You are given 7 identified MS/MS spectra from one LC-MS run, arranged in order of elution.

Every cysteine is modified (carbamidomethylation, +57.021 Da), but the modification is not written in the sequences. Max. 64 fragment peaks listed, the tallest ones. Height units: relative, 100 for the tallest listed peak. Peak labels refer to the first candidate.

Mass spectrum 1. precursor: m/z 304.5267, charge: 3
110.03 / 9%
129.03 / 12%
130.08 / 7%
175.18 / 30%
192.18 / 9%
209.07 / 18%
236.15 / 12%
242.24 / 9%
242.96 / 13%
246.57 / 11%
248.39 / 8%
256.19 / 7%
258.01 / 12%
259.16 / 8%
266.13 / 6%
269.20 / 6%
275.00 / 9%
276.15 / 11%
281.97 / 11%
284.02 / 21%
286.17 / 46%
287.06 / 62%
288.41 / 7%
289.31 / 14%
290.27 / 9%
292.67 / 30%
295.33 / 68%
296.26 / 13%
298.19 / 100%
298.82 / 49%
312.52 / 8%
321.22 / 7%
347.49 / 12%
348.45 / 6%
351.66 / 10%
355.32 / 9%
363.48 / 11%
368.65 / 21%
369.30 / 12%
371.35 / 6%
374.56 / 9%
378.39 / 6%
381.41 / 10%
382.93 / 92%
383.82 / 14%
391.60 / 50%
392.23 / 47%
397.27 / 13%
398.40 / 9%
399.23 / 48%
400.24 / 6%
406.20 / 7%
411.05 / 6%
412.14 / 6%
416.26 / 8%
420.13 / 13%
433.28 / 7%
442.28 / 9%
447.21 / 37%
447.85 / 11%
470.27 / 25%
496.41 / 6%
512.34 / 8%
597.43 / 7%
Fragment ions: {"y2": 284.02, "y4": 496.41, "y5": 597.43, "y7++": 392.23, "b4": 416.26, "y2-H2O": 266.13, "a3": 287.06, "precursor-H2O+++": 298.82, "immonium H": 110.03}
Candidate sequences:
#1 KSVTLVHK - near certain
Calculated mass: 910.5600 Da; Bonds covered: 4 of 7; Protein: Isocitrate dehydrogenase [NADP] (icd, P65099); Species: Staphylococcus aureus

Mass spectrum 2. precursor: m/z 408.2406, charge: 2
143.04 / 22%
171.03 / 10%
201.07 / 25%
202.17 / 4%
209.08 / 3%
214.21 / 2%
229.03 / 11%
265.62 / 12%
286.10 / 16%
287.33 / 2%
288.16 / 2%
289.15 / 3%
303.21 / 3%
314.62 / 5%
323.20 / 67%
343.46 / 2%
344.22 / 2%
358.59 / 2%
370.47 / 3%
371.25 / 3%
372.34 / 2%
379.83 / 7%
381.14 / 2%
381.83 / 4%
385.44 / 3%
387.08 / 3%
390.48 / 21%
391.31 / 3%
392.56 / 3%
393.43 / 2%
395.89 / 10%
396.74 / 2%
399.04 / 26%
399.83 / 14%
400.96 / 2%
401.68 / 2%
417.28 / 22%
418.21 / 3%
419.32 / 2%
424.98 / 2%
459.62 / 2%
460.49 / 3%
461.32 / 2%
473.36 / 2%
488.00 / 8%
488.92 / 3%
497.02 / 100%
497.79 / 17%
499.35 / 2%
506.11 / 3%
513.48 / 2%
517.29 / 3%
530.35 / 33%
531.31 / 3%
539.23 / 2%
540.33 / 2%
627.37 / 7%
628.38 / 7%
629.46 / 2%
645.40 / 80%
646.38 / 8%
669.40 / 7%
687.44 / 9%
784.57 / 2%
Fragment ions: {"y2": 303.21, "y3": 417.28, "y4": 530.35, "y4++": 265.62, "y5": 645.40, "y5++": 323.20, "y6++": 379.83, "b2": 171.03, "b3": 286.10, "b6": 669.40, "y5-H2O": 627.37, "y5-NH3": 628.38, "a2": 143.04, "y3 13C": 418.21, "y4 13C": 531.31, "y5-NH3 13C": 629.46, "y5 13C": 646.38}
Candidate sequences:
#1 GIDINRK - near certain
Calculated mass: 814.4661 Da; Bonds covered: 6 of 6

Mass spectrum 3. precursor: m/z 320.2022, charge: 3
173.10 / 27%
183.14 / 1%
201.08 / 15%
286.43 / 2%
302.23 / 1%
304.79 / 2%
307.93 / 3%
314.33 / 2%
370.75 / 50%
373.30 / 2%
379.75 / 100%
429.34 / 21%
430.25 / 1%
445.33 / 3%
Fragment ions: {"y4": 445.33, "y7++": 379.75, "y8++": 429.34, "y7-H2O++": 370.75, "a2": 173.10, "b2 or b4++": 201.08}
Candidate sequences:
#1 TVEALGLKK - very likely
Calculated mass: 957.5859 Da; Bonds covered: 3 of 8; Protein: Large ribosomal subunit protein uL30 (rpmD, A6QJ74); Species: Staphylococcus aureus

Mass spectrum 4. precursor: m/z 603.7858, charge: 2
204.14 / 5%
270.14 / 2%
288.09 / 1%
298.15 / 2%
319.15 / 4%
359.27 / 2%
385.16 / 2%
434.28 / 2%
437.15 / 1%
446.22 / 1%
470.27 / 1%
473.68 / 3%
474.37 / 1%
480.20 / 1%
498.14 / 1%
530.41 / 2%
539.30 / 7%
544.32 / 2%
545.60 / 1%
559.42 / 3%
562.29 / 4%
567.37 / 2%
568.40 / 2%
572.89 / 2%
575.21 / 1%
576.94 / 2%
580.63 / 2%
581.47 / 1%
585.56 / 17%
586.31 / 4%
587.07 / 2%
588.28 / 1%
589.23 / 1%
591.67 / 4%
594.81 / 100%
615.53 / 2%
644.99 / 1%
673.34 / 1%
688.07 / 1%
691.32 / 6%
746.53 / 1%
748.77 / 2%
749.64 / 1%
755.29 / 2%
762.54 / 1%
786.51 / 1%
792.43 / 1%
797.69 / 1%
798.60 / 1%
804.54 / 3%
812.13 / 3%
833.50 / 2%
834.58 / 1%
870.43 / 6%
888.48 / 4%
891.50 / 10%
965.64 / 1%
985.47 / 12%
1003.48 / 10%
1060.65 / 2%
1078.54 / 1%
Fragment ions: {"y2": 204.14, "y3": 319.15, "y5": 562.29, "y6": 691.32, "y7": 804.54, "y8": 891.50, "y9++": 539.30, "b7": 888.48, "b8": 1003.48, "b7-H2O": 870.43, "b8-H2O": 985.47, "precursor-H2O++": 594.81}
Candidate sequences:
#1 EWSLEKDDGK - near certain
Calculated mass: 1205.5564 Da; Bonds covered: 7 of 9; Protein: Uncharacterized protein (NWMN_0364, A0A0H3K685); Species: Staphylococcus aureus

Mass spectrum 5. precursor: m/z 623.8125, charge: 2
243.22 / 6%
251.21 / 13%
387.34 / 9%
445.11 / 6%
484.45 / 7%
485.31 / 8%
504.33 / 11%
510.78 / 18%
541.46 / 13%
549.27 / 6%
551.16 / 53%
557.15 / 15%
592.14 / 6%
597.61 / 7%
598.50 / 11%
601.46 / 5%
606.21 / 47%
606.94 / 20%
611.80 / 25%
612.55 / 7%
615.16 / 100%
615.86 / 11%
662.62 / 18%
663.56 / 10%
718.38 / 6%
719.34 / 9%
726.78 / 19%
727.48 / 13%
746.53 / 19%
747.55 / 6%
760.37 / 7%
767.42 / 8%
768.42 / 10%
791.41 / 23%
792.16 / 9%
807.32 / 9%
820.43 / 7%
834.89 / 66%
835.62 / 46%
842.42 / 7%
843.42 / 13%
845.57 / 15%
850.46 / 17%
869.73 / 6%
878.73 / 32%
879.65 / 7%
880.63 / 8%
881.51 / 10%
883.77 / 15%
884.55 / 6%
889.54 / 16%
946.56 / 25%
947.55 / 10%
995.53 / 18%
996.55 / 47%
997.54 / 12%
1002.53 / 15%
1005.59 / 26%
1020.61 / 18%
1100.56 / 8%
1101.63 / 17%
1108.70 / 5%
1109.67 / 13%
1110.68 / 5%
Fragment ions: {"y4": 504.33, "y6": 746.53, "y7": 845.57, "y8": 946.56, "b10": 1100.56, "b5-NH3": 484.45, "precursor-H2O++": 615.16, "y6 13C": 747.55, "y8 13C": 947.55}
Candidate sequences:
#1 NGETVEIEIDK - very likely
Calculated mass: 1245.6089 Da; Bonds covered: 5 of 10; Protein: Pyruvate carboxylase (pycA, A0A0H3JRU9); Species: Staphylococcus aureus

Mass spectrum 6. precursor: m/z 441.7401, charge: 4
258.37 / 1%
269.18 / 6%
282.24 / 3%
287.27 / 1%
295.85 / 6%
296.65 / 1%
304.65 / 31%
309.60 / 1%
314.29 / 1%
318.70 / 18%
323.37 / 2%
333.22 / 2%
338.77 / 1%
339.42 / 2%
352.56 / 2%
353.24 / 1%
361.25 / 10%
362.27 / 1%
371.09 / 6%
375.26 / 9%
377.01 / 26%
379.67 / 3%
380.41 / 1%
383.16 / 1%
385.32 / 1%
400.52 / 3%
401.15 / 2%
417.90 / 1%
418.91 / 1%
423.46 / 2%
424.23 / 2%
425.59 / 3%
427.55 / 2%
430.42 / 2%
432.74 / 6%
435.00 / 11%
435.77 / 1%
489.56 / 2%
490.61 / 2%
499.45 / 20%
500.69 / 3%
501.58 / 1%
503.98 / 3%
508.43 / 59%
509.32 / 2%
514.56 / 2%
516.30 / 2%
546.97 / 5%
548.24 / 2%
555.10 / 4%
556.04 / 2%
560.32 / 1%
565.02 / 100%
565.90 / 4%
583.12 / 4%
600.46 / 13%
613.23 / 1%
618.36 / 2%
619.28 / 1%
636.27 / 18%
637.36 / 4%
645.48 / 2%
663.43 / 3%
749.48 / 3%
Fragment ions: {"y5": 645.48, "y8++": 508.43, "y9++": 565.02, "y9+++": 377.01, "y10++": 600.46, "b5": 636.27, "b5++": 318.70, "b6": 749.48, "b6++": 375.26, "b8++": 503.98, "y7-H2O++": 435.00, "b4-NH3": 548.24, "y8-H2O++ or y4-NH3": 499.45, "b5 13C": 637.36}
Candidate sequences:
#1 CKEFALEQIELQKK - near certain
Calculated mass: 1762.9288 Da; Bonds covered: 5 of 13; Protein: Isoleucine--tRNA ligase (ileS, A6QG93); Species: Staphylococcus aureus

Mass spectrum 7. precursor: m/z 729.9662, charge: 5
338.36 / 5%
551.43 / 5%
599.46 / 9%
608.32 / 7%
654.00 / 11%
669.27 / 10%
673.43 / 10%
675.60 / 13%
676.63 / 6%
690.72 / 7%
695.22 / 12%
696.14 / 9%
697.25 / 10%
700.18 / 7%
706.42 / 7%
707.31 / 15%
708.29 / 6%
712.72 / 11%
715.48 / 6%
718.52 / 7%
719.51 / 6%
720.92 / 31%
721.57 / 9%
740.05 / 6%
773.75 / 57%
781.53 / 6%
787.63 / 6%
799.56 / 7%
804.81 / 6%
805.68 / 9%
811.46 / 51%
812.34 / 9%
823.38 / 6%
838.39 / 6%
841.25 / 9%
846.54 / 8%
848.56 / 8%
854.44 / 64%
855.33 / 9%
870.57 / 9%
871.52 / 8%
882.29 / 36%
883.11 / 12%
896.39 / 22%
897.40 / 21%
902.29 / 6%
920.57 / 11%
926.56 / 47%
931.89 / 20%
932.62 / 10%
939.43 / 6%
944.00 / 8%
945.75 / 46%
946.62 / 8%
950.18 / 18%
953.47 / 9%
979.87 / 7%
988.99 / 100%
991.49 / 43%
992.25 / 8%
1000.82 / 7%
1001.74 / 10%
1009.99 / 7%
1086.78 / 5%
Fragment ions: {"y6": 675.60, "y6++": 338.36, "y18+++": 654.00, "y21+++": 773.75, "y22+++": 811.46, "y23+++": 854.44, "y25+++": 926.56, "y26+++": 950.18, "b6": 551.43, "b8": 799.56, "b9": 870.57, "b12++": 608.32, "b14++": 715.48, "b20+++": 707.31, "b25+++": 896.39, "b28+++": 991.49, "b10-H2O": 939.43, "y6 13C": 676.63}
Candidate sequences:
#1 DGIHGATFASEELTEESESKRPSVQIGDPFVGKK - very likely
Calculated mass: 3644.7958 Da; Bonds covered: 11 of 33; Protein: Phosphoribosylformylglycinamidine synthase subunit PurL (purL, A6QFS7); Species: Staphylococcus aureus

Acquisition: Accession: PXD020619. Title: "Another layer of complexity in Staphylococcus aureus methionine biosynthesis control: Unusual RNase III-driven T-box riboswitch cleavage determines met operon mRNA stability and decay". The sample was taken from Staphylococcus aureus subsp. aureus str. Newman. Protease for the digest: trypsin. Fragment ions were generated by CID. Fragment masses are of low resolution, good to about 0.5 m/z.